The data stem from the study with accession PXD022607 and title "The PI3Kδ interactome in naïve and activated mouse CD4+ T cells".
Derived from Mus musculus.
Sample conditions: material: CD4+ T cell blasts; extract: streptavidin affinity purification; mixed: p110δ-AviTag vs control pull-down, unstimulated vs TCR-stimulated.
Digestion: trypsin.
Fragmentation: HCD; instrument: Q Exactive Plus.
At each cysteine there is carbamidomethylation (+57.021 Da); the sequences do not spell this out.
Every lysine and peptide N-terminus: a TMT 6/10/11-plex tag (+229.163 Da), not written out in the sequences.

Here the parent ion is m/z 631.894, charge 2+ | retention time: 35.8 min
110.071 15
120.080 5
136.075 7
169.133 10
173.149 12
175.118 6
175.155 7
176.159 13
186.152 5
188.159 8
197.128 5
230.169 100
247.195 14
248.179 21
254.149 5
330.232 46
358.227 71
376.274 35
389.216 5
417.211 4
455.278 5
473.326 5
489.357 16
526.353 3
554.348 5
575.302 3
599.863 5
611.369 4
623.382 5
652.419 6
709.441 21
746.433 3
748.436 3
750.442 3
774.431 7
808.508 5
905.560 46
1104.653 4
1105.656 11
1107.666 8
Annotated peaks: 376.274 (y1 +K); 489.357 (y2 +L); 652.419 (y3 +Y); 709.441 (y4 +G); 808.508 (y5 +V); 905.560 (y6 +P); 358.227 (b1 +Q); 455.278 (b2 +P); 554.348 (b3 +V); 611.369 (b4 +G); 774.431 (b5 +Y); 330.232 (a1); 526.353 (a3); 746.433 (a5); 623.382 (precursor-NH3²⁺); 169.133 (int(PV-CO)); 197.128 (int(PV)); 254.149 (int(PVG)); 417.211 (int(PVGY)); 136.075 (Y immonium); 230.169 (cleaved tag)
Hits:
* QPVGYLK (confidence 0.99)
Share of listed intensity explained: 73%; Cleavages seen: 6 of 6; Measured neutral mass: 1261.773 Da; Residues whose order the peaks leave open: none